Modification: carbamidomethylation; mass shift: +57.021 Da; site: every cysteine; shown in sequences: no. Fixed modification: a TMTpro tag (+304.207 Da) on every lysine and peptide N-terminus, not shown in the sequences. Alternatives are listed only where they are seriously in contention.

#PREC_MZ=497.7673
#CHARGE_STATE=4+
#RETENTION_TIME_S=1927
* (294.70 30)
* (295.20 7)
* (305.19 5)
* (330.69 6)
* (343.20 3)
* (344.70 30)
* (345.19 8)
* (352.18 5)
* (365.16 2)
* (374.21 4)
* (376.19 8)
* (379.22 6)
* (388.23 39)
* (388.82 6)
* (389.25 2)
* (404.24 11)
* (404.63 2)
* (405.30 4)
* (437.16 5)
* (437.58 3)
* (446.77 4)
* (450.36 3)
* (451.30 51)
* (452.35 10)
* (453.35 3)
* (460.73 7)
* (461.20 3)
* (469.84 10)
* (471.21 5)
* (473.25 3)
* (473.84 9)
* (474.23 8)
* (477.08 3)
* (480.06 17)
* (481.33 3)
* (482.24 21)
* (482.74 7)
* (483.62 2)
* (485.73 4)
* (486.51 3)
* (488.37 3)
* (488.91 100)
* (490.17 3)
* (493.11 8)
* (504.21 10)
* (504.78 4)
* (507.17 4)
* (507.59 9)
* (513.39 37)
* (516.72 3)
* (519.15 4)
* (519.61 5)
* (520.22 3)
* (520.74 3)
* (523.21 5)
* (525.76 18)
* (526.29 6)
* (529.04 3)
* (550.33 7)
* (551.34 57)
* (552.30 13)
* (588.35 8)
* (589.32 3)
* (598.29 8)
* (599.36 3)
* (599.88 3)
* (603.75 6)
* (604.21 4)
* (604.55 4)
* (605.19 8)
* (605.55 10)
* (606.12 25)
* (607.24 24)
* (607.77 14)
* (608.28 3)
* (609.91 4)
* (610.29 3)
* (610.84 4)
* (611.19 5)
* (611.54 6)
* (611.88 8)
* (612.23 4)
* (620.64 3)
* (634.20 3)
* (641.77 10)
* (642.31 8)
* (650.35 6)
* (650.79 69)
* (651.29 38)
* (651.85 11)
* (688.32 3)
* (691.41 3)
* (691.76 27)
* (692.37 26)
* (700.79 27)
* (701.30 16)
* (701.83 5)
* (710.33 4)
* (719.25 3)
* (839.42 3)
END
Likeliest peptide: VFHSYSPYDHK, probability 99%
Mods: only the fixed ones
Molecular formula: C81[13C]14H136N18[15N]4O24
Precursor error: -2.4 ppm
Bond coverage: 8 of 10
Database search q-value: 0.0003
Protein's organism: Homo sapiens
Neutral mass: 1987.040 Da
Order taken from the database: P7-D9
Interpreted peaks: y2++ (294.70); b3++ (344.70); b4++ (388.23); b1 (404.24); y1 (451.30); y1 13C (452.35); b5++ (469.84); y9+++ (480.06); y5++ (482.24); b6-H2O++ (504.21); b6++ or b10+++ (513.39); y6++ (525.76); b2 (551.34); b2 13C (552.30); y2 (588.35); y2 13C (589.32); y7++ (607.77); y8++ (650.79); b3 (688.32); b9++ (700.79)

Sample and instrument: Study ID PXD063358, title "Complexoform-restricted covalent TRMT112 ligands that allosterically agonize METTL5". The sample is from Homo sapiens. The sample: strain: Ramos; material: cells; extract: streptavidin enrichment of probe-labelled proteins (protein-directed ABPP); method: TMT multiplex, MS3, Orbitrap; multiplexed conditions: DMSO or competitors FWG-1A, FWG-1B, FWG-2A, FWG-2B (50 µM, 3 h) followed by alkyne probes FWG-3A, FWG-3B, FWG-4A, FWG-4B (10 µM, 1 h); fraction: 09. The proteins underwent trypsin digestion. For these spectra the fragmentation method was CID. Expect fragment mass errors of up to 0.5 m/z.